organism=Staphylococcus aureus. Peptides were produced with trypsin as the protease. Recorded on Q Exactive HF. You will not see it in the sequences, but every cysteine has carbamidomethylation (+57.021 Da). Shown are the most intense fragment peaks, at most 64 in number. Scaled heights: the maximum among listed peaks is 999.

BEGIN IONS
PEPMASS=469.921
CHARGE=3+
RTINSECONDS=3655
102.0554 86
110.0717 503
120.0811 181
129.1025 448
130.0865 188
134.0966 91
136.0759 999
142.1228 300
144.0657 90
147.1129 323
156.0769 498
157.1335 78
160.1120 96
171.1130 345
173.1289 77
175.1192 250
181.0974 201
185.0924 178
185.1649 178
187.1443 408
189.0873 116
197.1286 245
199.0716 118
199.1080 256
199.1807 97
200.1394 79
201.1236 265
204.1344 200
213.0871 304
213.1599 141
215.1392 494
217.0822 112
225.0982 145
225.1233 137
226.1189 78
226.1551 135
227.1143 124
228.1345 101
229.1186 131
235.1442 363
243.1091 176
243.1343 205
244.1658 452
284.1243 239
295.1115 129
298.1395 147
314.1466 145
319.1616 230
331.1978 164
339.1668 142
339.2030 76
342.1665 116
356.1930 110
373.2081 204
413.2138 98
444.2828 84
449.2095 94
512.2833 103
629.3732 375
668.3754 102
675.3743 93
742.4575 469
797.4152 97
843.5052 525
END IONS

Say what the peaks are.
147.1129 -> y1 +K; 244.1658 -> y2 +P; 331.1978 -> y3 +S; 444.2828 -> y4 +I; 668.3754 -> y6 +SH; 797.4152 -> y7 +E; 215.1392 -> b2 +IT; 129.1025 -> y1-H2O; 130.0865 -> y1-NH3; 226.1551 -> y2-H2O; 197.1286 -> b2-H2O; 187.1443 -> a2; 284.1243 -> int. PDA; 102.0554 -> imm. E; 110.0717 -> imm. H

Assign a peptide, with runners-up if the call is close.
ITPDALESHISPK, 99%

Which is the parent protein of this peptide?
Aminotransferase (patA, A0A2Y1JKM1), residues 148 to 160; it is shared, with other genes numbering 7.

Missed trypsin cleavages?
Zero missed sites.